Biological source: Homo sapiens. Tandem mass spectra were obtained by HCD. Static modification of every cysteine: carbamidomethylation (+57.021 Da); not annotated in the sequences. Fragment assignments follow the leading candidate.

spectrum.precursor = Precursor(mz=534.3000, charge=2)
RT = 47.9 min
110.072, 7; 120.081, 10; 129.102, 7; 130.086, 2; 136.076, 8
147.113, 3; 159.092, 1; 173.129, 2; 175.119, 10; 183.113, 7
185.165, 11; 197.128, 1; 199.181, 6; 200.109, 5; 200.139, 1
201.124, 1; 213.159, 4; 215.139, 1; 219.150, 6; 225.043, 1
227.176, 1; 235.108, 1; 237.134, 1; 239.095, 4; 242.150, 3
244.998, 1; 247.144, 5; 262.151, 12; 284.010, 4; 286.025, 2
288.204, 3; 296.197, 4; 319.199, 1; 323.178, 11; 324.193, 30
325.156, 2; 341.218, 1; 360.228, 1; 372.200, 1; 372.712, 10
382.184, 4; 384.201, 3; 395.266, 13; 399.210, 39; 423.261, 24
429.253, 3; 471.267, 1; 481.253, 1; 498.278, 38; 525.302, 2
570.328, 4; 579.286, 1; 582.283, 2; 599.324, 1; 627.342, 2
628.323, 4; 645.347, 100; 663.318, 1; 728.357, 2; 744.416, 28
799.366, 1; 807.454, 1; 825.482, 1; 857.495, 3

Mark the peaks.
* 175.119 = y1+
* 262.151 = y2+
* 399.210 = y3+
* 498.278 = y4+
* 645.347 = y5+
* 323.178 = y5++
* 744.416 = y6+
* 372.712 = y6++
* 857.495 = y7+
* 429.253 = y7++
* 324.193 = b3+
* 423.261 = b4+
* 570.328 = b5+
* 382.184 = y3-NH3+
* 481.253 = y4-NH3+
* 627.342 = y5-H2O+
* 628.323 = y5-NH3+
* 183.113 = a2+
* 296.197 = a3+
* 395.266 = a4+
* 525.302 = prec-H2O++
* 185.165 = int. VL-CO
* 213.159 = int. VL
* 219.150 = int. VF-CO
* 237.134 = int. VH
* 247.144 = int. VF
* 360.228 = int. LVF
* 384.201 = int. FVH
* 110.072 = Imm-H
* 120.081 = Imm-F

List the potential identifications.
1. (pyro)-QVLVFVHSR (prob. 0.90)